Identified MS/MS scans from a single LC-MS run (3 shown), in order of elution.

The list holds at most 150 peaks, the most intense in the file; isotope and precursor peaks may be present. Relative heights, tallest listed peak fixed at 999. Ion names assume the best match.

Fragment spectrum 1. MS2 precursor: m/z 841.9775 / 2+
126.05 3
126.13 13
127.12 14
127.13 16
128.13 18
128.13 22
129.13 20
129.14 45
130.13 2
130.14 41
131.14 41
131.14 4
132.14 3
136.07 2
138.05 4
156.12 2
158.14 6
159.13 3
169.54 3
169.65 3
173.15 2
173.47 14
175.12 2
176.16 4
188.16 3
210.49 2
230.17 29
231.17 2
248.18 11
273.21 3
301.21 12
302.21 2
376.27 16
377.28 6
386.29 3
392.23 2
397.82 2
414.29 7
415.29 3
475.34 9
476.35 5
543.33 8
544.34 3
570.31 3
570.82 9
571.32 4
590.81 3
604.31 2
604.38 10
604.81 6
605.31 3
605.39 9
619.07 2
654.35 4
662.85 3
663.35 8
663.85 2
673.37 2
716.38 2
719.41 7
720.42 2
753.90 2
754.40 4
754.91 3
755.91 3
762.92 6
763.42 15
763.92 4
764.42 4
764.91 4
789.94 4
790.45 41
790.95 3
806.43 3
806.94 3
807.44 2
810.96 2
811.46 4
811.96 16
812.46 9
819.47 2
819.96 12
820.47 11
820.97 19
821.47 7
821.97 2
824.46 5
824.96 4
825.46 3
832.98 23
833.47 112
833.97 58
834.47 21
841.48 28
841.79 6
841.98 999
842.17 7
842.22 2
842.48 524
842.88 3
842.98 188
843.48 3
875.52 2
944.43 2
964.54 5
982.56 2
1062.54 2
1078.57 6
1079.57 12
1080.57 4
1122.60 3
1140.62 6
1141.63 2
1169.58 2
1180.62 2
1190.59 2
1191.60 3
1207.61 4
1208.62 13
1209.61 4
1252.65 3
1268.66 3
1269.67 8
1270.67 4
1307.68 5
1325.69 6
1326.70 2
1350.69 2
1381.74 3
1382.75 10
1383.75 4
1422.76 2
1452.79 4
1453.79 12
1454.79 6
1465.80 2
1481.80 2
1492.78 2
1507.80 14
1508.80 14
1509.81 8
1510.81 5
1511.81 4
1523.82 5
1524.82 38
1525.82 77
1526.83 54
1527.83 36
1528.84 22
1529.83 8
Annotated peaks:
376.27	y1 +K(tmt)
475.34	y2 +V
604.38	y3 +E
719.41	y4 +D
875.52	y5 +R
570.31	y7++ +TY
1268.66	y8 +E
1381.74	y9 +I
301.21	b1 +(tmt)-A
414.29	b2 +I
543.33	b3 +E
1078.57	b7
1207.61	b8 +E
604.31	b8++
1122.60	y7-NH3
1190.59	b8-NH3
273.21	a1
386.29	a2
841.48	p++
136.07	imm Y
230.17	cleaved tag
126.13	tag reporter
127.12	tag reporter
127.13	tag reporter
128.13	tag reporter
128.13	tag reporter
129.13	tag reporter
129.14	tag reporter
130.13	tag reporter
130.14	tag reporter
131.14	tag reporter
131.14	tag reporter
132.14	tag reporter M+1
231.17	cleaved tag M+1
302.21	b1 M+1
377.28	y1 M+1
415.29	b2 M+1
476.35	y2 M+1
544.34	b3 M+1
570.82	y7++ M+1
571.32	y7++ M+2
604.81	b8++ M+1
605.31	b8++ M+2
605.39	y3 M+1
720.42	y4 M+1
841.98	p++ M+1
842.48	p++ M+2
842.98	p++ M+3
1079.57	b7 M+1
1080.57	b7 M+2
1191.60	b8-NH3 M+1
1208.62	b8 M+1
1209.61	b8 M+2
1269.67	y8 M+1
1270.67	y8 M+2
1382.75	y9 M+1
1383.75	y9 M+2
Match: (tmt)-AIETYRDEVK(tmt) via the M+1 peak (very high)
Elemental formula: C69[13C]8H126N16[15N]2O23 | Neutral mass: 1681.940 Da (M+1 peak)

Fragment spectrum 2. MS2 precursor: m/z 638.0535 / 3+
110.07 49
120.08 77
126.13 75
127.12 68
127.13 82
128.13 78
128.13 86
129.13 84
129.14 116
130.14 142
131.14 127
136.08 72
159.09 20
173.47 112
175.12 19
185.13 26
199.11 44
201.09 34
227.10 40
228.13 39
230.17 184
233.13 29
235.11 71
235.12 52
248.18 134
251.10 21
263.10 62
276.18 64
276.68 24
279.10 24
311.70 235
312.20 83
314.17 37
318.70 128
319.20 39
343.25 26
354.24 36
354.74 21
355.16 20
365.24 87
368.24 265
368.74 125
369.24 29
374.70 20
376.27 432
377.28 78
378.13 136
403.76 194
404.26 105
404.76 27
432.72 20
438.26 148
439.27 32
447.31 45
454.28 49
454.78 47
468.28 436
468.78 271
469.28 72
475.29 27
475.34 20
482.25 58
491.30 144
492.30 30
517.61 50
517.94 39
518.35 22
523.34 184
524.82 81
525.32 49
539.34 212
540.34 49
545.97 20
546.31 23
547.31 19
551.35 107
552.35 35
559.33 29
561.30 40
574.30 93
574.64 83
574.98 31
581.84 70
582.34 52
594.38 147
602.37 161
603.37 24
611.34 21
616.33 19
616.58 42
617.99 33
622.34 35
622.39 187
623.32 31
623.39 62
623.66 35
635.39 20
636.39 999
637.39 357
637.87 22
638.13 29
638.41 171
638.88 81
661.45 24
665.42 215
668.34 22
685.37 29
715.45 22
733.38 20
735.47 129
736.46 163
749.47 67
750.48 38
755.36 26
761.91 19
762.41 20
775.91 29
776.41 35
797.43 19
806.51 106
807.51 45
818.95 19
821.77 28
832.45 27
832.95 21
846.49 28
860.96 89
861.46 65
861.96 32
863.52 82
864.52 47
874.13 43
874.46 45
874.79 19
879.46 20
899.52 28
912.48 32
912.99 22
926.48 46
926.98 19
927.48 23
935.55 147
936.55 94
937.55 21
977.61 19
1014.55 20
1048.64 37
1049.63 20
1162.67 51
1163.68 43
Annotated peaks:
376.27	y1 +K(tmt)
539.34	y2 +Y
636.39	y3 +P
318.70	y3++
749.47	y4 +L
863.52	y5 +N
438.26	b2 +(tmt)-AH
551.35	b3 +I
276.18	b3++
622.39	b4 +A
311.70	b4++
735.47	b5 +L
368.24	b5++
806.51	b6 +A
403.76	b6++
935.55	b7 +E
468.28	b7++
1048.64	b8 +L
524.82	b8++
1162.67	b9 +N
581.84	b9++
846.49	y5-NH3
185.13	int(IA)
201.09	int(AE)
228.13	int(LN)
314.17	int(LAE)
110.07	imm H
136.08	imm Y
230.17	cleaved tag
126.13	tag reporter
127.12	tag reporter
127.13	tag reporter
128.13	tag reporter
128.13	tag reporter
129.13	tag reporter
129.14	tag reporter
130.14	tag reporter
131.14	tag reporter
276.68	b3++ M+1
312.20	b4++ M+1
319.20	y3++ M+1
368.74	b5++ M+1
369.24	b5++ M+2
377.28	y1 M+1
404.26	b6++ M+1
404.76	b6++ M+2
439.27	b2 M+1
468.78	b7++ M+1
469.28	b7++ M+2
525.32	b8++ M+1
540.34	y2 M+1
552.35	b3 M+1
582.34	b9++ M+1
623.39	b4 M+1
637.39	y3 M+1
750.48	y4 M+1
807.51	b6 M+1
864.52	y5 M+1
936.55	b7 M+1
937.55	b7 M+2
1049.63	b8 M+1
1163.68	b9 M+1
Match: (tmt)-AHIALAELNLPYK(tmt) via the M+1 peak (very high)
Elemental formula: C84[13C]8H149N19[15N]2O22 | Neutral mass: 1911.139 Da (M+1 peak)

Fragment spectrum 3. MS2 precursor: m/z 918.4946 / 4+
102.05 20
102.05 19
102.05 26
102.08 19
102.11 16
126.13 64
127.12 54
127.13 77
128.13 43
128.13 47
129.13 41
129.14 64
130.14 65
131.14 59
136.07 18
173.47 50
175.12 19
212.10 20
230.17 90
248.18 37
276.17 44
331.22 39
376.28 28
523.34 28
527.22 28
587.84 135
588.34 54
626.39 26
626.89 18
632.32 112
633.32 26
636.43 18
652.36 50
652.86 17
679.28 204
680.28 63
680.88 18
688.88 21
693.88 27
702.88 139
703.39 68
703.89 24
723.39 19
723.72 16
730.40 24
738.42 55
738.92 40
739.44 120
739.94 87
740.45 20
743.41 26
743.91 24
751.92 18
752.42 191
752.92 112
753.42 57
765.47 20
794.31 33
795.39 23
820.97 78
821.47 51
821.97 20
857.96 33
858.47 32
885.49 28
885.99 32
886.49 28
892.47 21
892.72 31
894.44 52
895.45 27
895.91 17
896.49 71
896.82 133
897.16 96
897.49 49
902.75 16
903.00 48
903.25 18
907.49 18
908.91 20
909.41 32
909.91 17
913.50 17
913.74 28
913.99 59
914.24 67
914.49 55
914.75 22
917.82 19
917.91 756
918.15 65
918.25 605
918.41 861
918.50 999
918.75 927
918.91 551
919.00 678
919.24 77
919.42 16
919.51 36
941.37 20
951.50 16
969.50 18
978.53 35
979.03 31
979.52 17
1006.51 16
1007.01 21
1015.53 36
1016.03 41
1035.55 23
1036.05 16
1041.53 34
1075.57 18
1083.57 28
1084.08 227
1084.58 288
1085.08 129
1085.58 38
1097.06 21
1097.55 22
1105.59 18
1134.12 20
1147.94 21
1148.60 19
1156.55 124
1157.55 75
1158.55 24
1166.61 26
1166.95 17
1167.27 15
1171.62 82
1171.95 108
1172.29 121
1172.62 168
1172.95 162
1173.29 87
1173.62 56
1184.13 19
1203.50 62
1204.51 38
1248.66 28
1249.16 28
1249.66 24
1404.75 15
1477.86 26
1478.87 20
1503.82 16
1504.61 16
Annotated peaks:
376.28	y1 +K(tmt)
523.34	y2 +F
636.43	y3 +I
765.47	y4 +E
626.39	y6++ +K(tmt)E
1477.86	y8 +PE
739.44	y8++
820.97	y9++ +Y
885.49	y10++ +E
978.53	y11++ +W
1035.55	y12++ +N
1084.08	y13++ +P
1184.13	y15++ +TV
1248.66	y16++ +E
587.84	b6++
652.36	b7++ +E
1404.75	b8 +T
702.88	b8++
1503.82	b9 +V
752.42	b9++
857.96	b11++ +PN
1015.53	b13++ +WE
1097.06	b14++ +Y
1075.57	y13-NH3++
693.88	b8-H2O++
743.41	b9-H2O++
1006.51	b13-H2O++
331.22	a1
913.74	p-H2O++++
913.99	p-NH3++++
918.25	p++++
212.10	int(PN)
527.22	int(PNWE)
102.05	imm E
136.07	imm Y
230.17	cleaved tag
126.13	tag reporter
127.12	tag reporter
127.13	tag reporter
128.13	tag reporter
128.13	tag reporter
129.13	tag reporter
129.14	tag reporter
130.14	tag reporter
131.14	tag reporter
588.34	b6++ M+1
626.89	y6++ M+1
652.86	b7++ M+1
703.39	b8++ M+1
703.89	b8++ M+2
739.94	y8++ M+1
743.91	b9-H2O++ M+1
752.92	b9++ M+1
753.42	b9++ M+2
821.47	y9++ M+1
821.97	y9++ M+2
858.47	b11++ M+1
885.99	y10++ M+1
886.49	y10++ M+2
914.24	p-NH3++++ M+1
914.49	p-NH3++++ M+2
914.75	p-NH3++++ M+3
918.50	p++++ M+1
918.75	p++++ M+2
919.00	p++++ M+3
979.03	y11++ M+1
979.52	y11++ M+2
1007.01	b13-H2O++ M+1
1016.03	b13++ M+1
1036.05	y12++ M+1
1084.58	y13++ M+1
1085.08	y13++ M+2
1085.58	y13++ M+3
1097.55	b14++ M+1
1249.16	y16++ M+1
1249.66	y16++ M+2
1478.87	y8 M+1
Match: (tmt)-EETK(tmt)LDETVPNWEYPEK(tmt)EEIFK(tmt) via the M+1 peak (very high)
Elemental formula: C157[13C]16H265N31[15N]4O51 | Neutral mass: 3669.949 Da (M+1 peak)

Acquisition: Organism: Thermochaetoides thermophila. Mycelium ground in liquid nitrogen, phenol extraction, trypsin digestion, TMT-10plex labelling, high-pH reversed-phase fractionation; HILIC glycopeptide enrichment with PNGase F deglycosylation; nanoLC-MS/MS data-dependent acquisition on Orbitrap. Digestion was done with trypsin. Spectra from Q Exactive Plus, fragmentation method HCD.